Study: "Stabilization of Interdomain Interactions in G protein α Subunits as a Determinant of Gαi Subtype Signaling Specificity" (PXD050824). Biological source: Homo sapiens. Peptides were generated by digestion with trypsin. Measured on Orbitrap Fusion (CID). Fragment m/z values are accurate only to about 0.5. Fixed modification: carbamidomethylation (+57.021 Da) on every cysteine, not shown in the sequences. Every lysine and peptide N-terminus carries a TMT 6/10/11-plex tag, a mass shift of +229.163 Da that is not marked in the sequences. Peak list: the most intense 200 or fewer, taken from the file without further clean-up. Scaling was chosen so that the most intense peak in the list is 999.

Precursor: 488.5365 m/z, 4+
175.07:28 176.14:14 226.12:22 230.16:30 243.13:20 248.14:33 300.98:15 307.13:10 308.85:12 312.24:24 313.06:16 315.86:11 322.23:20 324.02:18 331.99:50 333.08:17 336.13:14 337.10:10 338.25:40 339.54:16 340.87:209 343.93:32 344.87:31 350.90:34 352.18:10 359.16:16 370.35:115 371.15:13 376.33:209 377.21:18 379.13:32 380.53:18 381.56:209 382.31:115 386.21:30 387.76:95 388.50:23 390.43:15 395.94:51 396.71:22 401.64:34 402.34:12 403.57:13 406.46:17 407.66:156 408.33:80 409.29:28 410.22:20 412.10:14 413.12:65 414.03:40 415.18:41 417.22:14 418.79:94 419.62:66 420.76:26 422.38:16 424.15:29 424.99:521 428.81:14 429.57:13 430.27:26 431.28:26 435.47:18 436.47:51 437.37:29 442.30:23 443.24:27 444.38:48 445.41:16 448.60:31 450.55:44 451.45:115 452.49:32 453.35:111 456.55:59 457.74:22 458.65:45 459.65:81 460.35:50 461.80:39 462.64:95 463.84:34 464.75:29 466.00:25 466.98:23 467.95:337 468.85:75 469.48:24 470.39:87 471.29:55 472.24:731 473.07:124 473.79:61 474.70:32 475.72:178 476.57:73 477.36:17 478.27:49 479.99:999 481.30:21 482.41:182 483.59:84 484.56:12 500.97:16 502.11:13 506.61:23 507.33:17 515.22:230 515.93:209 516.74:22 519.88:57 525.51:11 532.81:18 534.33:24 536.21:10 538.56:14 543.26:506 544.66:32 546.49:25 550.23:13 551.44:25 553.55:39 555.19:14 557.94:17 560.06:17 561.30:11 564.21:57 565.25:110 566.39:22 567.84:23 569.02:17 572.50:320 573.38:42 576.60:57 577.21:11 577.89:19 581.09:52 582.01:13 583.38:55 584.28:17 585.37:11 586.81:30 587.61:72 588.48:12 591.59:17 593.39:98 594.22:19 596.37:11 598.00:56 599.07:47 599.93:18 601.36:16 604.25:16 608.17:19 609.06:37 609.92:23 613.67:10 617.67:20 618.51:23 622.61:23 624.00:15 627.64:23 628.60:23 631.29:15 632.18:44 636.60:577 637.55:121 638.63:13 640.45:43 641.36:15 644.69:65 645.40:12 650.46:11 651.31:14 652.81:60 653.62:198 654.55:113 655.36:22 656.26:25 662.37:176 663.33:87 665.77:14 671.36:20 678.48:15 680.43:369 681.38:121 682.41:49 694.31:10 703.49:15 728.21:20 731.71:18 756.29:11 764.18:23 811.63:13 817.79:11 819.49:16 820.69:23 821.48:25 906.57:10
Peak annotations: y1 = 175.07 | y2 = 312.24 | y6++ = 340.87 | b4++ = 451.45 | y4 = 482.41 | b6++ = 572.50 | y5 = 583.38 | y5 isotope = 584.28 | b12+++ = 593.39 | b7++ = 636.60 | y6 = 680.43 | y6 isotope = 681.38
Rank 1: KINSQNQPTGIHR - very high, 99%
Calculated monoisotopic mass: 1950.1165 Da
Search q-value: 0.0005
Precursor neutral mass: 1950.117 Da